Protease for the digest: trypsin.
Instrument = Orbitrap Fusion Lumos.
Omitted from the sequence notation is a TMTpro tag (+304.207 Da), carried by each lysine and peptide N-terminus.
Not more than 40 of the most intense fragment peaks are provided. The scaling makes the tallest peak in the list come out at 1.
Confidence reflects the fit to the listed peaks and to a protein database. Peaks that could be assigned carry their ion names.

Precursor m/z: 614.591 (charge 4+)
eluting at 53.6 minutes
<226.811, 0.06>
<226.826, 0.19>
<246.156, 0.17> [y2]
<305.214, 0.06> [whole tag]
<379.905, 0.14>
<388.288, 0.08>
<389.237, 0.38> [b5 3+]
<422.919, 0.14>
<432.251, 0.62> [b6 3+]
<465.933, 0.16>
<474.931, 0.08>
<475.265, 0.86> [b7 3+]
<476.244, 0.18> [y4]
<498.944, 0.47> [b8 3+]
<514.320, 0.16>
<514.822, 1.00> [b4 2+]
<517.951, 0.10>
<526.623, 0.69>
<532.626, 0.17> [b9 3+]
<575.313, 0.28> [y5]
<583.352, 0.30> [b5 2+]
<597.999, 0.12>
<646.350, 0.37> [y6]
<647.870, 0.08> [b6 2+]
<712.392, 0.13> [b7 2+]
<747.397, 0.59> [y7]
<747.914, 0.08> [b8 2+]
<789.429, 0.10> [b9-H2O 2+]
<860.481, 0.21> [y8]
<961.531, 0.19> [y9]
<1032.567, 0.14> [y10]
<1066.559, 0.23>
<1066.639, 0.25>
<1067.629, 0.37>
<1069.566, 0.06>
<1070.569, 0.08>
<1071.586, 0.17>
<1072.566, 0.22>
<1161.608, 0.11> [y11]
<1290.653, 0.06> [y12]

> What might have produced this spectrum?
GYAKHEEATLTAVTEAR - very strong

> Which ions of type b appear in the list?
b4, b5, b6, b7, b8 and b9.

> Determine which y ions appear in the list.
y2, y4, y5, y6, y7, y8, y9, y10, y11 and y12.

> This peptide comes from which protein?
Probable lipoprotein (lemA, Q6MNN7), residues 58 to 74.